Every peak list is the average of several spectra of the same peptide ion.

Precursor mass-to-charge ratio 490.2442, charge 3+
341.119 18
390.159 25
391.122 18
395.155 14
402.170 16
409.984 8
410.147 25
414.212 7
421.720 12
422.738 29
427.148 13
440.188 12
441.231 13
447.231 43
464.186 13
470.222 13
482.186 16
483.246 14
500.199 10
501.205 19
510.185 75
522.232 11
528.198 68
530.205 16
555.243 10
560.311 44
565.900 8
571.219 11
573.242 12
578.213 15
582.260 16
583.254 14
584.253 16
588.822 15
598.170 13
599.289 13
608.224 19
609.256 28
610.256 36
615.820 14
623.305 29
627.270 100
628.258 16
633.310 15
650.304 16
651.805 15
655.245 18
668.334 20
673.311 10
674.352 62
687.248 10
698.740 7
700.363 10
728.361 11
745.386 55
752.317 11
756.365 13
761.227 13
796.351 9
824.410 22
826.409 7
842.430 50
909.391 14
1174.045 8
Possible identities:
#1 DSHSTVPANINWK	confident
Elemental formula: C64H97N19O21; Monoisotopic mass: 1467.7106 Da; Stretches of unproven order: D1-S4, N11-K13
Explained peaks: 447.231 is y3; 560.311 is y4; 674.352 is y5; 745.386 is y6; 842.430 is y7; 421.720 is y7++; 427.148 is b4; 528.198 is b5; 627.270 is b6; 909.391 is b9; 728.361 is y6-NH3; 668.334 is y12-H2O++; 510.185 is b5-H2O; 609.256 is b6-H2O; 500.199 is a5; 414.212 is internal-INW

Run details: Sampled organism(s): Zea mays. Fragment ions were generated by CID.